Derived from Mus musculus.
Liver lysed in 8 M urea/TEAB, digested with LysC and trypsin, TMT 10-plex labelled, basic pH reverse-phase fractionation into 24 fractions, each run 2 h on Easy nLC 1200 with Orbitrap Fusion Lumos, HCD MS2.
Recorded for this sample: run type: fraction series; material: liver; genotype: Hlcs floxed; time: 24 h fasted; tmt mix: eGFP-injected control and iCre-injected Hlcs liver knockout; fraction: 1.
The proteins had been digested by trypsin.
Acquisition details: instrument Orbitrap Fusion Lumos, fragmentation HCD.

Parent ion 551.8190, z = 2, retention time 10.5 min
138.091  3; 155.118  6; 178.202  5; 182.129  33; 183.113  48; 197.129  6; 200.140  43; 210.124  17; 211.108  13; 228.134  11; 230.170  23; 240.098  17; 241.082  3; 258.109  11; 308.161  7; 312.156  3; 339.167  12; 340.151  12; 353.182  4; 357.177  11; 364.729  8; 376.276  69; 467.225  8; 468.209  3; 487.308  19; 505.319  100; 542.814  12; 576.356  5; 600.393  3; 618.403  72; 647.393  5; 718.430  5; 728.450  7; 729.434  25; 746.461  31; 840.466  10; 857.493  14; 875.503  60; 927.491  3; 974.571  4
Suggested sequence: QVEQLEK(tmt)
ID confidence: confident
Other possibilities: -
Modifications: a TMT 6/10/11-plex tag on K7
Mass error: +0.2 ppm
Intensity explained: 81%
Bond coverage: 6 of 6
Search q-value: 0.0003
Precursor neutral mass: 1101.623 Da
Marked peaks:
  200.14 a2
  210.12 b2-H2O
  211.11 b2-NH3
  228.13 b2
  230.17 intact tag
  240.10 internal EQ-H2O
  258.11 internal EQ
  339.17 b3-H2O
  340.15 b3-NH3
  357.18 b3
  364.73 y4-H2O++
  376.28 y1
  467.23 b4-H2O
  468.21 b4-NH3
  487.31 y2-H2O
  505.32 y2
  542.81 p-H2O++
  600.39 y3-H2O
  618.40 y3
  728.45 y4-H2O
  729.43 y4-NH3
  746.46 y4
  857.49 y5-H2O
  875.50 y5
  974.57 y6